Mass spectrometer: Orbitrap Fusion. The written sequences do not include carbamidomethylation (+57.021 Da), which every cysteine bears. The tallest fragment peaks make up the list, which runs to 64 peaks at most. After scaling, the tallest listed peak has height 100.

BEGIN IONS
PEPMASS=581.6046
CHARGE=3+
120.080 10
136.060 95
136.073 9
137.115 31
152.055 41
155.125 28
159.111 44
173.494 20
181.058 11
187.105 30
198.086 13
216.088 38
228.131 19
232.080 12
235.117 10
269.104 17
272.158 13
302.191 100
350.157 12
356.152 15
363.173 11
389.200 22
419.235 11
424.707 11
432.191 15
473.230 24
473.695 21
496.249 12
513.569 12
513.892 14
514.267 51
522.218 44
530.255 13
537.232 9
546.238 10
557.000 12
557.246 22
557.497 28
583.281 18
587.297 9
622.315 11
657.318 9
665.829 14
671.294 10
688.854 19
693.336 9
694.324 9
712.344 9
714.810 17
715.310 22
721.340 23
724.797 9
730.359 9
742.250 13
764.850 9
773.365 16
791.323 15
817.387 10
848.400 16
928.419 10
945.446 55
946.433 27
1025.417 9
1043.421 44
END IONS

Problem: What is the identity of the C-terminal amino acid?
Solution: K (lysine).

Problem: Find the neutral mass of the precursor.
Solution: 1741.792 Da, from (m/z − 1.00728) × 3.

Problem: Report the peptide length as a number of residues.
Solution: 15 residues.

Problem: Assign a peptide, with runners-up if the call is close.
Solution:
#1 VSQSALNPHQS(ph)PDFK(+8)	firm

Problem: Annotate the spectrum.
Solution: 155.13 y1+ +K(+8); 302.19 y2+ +F; 514.27 y4+ +PD; 473.70 y7++ +HQS(ph); 1043.42 y8+ +P; 522.22 y8++; 671.29 y11++ +ALN; 714.81 y12++ +S; 187.11 b2+ +VS; 473.23 b5+ +QSA; 137.12 y1-H2O+; 583.28 y5-H3PO4+; 848.40 y7-H3PO4+; 424.71 y7-H3PO4++; 945.45 y8-H3PO4+; 1025.42 y8-H2O+; 530.26 y9-H3PO4++; 622.32 y11-H3PO4++; 665.83 y12-H3PO4++; 773.37 y14-H3PO4++; 159.11 a2+; 228.13 int. LN; 235.12 int. PH; 272.16 int. SAL; 363.17 int. PHQ; 742.25 int. PHQS(ph)PD; 120.08 imm(F); 715.31 y12++ 13C

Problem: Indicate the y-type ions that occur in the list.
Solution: y1, y2, y4, y7, y8, y11 and y12.